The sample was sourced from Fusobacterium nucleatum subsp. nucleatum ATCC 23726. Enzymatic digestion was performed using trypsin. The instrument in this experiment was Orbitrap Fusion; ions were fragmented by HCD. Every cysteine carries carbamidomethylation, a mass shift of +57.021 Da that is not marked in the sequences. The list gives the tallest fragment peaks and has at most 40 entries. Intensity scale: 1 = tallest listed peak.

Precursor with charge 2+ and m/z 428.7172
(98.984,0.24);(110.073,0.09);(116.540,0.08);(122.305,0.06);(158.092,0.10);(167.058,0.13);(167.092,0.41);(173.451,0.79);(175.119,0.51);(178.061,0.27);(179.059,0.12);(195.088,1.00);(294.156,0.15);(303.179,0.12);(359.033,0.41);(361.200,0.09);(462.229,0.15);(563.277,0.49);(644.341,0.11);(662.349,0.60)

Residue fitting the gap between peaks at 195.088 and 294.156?
It works out to 99.068, which fits valine (V) (residue mass 99.068).

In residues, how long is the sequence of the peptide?
Its length is 8 residues.

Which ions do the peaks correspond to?
y1 +R = 175.119, y4 +SAE = 462.229, y5 +T = 563.277, y6 +V = 662.349, b2 +GH = 195.088, b3 +V = 294.156, y1-NH3 = 158.092, y6-H2O = 644.341, a2 = 167.092, imm(H) = 110.073

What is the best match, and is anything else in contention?
GHVTSAER
Certainty: 99%

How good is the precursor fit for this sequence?
Calculated m/z 428.7172 implies an error of 0.0 ppm.

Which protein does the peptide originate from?
Metallo-beta-lactamase domain protein (fprA, D5RFV7), residues 377 to 384.

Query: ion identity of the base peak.
It is b2 at m/z 195.088: the first 2 residues (GH), charge 1+.

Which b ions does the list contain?
b2 and b3.